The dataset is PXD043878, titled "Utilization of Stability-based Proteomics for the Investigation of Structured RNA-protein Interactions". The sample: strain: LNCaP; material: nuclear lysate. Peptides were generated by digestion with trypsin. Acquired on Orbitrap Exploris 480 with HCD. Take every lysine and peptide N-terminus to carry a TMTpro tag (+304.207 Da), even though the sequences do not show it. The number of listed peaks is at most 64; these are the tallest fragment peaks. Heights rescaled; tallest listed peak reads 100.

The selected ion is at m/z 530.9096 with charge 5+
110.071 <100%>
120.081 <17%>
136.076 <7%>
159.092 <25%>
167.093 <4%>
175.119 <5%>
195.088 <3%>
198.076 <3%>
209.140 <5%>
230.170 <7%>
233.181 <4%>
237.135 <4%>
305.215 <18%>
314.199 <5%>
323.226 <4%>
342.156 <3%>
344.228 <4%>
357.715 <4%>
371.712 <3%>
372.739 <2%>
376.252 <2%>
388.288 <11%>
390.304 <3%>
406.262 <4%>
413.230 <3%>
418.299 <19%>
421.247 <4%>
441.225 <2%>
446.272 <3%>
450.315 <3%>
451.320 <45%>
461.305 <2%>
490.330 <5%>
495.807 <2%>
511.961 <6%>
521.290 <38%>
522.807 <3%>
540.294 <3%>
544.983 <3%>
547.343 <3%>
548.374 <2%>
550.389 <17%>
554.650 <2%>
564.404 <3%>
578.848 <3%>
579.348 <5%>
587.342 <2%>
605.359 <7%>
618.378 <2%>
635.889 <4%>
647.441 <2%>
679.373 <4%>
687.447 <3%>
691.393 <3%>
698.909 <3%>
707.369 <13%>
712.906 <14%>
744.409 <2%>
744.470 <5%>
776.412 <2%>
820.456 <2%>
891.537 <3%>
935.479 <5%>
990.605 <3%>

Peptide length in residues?
The peptide is 15 residues long.

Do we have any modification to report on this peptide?
No modifications to list.

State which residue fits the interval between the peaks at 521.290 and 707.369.
Difference 186.079, in line with tryptophan (W) (residue mass 186.079).

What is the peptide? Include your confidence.
1) TDWLDGKHVVFGHVK [99%]

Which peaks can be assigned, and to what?
mz,ion
110.071,imm H
451.320,y1
521.290,b2
159.092,imm W
305.215,whole tag
550.389,y2
120.081,imm F
712.906,b7 2+
707.369,b3
605.359,y8-NH3 2+
490.330,internal GK
935.479,b5
744.470,y4
209.140,internal HV-CO
406.262,b1
344.228,y3 2+
167.093,internal GH-CO
679.373,a3
237.135,internal HV
446.272,y5 2+
990.605,y6
891.537,y5
195.088,internal GH
342.156,internal FGH
687.447,y3
441.225,internal VFGH
495.807,y6 2+
372.739,y4 2+
587.342,b10 3+
820.456,b4

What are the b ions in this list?
b1, b2, b3, b4, b5, b7 and b10.

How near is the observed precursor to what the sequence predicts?
Using the theoretical m/z of 530.9115, one obtains an error of -3.6 ppm.

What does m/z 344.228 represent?
The peak at m/z 344.228 belongs to y3 2+, i.e. the last 3 residues (HVK), charge 2+.

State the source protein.
Peptidyl-prolyl cis-trans isomerase F, mitochondrial (PPIF, P30405), residues 161 to 175.